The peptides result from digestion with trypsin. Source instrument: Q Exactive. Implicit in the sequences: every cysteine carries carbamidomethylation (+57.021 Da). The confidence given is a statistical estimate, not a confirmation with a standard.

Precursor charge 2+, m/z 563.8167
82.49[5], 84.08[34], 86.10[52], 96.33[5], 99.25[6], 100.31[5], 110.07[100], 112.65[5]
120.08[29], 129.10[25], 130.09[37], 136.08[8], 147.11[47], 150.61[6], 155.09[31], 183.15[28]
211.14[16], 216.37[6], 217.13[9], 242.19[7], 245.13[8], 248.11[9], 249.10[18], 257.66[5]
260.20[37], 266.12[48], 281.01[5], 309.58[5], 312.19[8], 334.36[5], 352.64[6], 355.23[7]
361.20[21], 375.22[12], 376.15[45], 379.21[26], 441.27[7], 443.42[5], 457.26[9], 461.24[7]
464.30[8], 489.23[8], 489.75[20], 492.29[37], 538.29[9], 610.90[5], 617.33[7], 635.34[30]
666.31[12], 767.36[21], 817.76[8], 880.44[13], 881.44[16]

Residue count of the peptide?
9 residues long.

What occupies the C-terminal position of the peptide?
Lysine (K)

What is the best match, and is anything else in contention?
HQLIPYDLK
Chance of being right: 99%

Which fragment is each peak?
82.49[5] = unknown, 84.08[34] = immonium K-NH3, 86.10[52] = immonium L/I, 96.33[5] = unknown, 99.25[6] = unknown, 100.31[5] = unknown, 110.07[100] = immonium H, 112.65[5] = unknown
120.08[29] = unknown, 129.10[25] = y1-H2O, 130.09[37] = y1-NH3, 136.08[8] = immonium Y, 147.11[47] = y1, 150.61[6] = unknown, 155.09[31] = unknown, 183.15[28] = internal IP-CO
211.14[16] = internal IP, 216.37[6] = unknown, 217.13[9] = unknown, 242.19[7] = y2-H2O, 245.13[8] = unknown, 248.11[9] = b2-H2O, 249.10[18] = b2-NH3, 257.66[5] = unknown
260.20[37] = y2, 266.12[48] = b2, 281.01[5] = unknown, 309.58[5] = unknown, 312.19[8] = unknown, 334.36[5] = unknown, 352.64[6] = unknown, 355.23[7] = internal QLI
361.20[21] = b3-H2O, 375.22[12] = y3, 376.15[45] = internal PYD, 379.21[26] = b3, 441.27[7] = unknown, 443.42[5] = unknown, 457.26[9] = unknown, 461.24[7] = unknown
464.30[8] = a4, 489.23[8] = internal IPYD, 489.75[20] = unknown, 492.29[37] = b4, 538.29[9] = y4, 610.90[5] = unknown, 617.33[7] = y5-H2O, 635.34[30] = y5
666.31[12] = unknown, 767.36[21] = unknown, 817.76[8] = unknown, 880.44[13] = unknown, 881.44[16] = unknown

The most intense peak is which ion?
The peak at m/z 110.07 belongs to immonium H, i.e. the immonium ion of histidine.

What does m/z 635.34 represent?
Peak m/z 635.34 -> y5: the last 5 residues (PYDLK), charge 1+.

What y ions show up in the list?
y1, y2, y3, y4 and y5.